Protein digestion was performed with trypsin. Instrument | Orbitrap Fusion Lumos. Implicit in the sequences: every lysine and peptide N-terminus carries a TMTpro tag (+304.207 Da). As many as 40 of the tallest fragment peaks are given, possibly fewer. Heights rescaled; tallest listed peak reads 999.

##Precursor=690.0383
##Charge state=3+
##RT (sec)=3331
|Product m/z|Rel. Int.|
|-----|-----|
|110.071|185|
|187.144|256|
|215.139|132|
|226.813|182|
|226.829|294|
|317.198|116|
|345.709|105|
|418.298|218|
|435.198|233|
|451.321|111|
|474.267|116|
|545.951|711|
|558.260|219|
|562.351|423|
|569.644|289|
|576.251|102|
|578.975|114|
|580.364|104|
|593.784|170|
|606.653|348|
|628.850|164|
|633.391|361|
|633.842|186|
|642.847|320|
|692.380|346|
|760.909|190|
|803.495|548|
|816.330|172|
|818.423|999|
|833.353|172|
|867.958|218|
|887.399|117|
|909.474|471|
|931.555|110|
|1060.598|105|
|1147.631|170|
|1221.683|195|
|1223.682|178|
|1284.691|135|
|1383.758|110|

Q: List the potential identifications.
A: ISGAGIQESHVHDVTIT 99%

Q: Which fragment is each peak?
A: immonium H (110.071), y2-H2O (215.139), b1 (418.298), b3 (562.351), b4 (633.391), b10-H2O^2 (633.842), b10^2 (642.847), b11^2 (692.380), b12^2 (760.909), b6 (803.495), b13^2 (818.423), b14^2 (867.958), b15-H2O^2 (909.474), b7 (931.555), b8 (1060.598), b9 (1147.631), b10 (1284.691), b11 (1383.758)

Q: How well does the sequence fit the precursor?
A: Using the theoretical m/z of 690.0380, one obtains an error of +0.5 ppm.

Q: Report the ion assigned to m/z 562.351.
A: Identity of m/z 562.351: b3 - the first 3 residues (ISG), charge 1+.

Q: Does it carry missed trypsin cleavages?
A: Zero.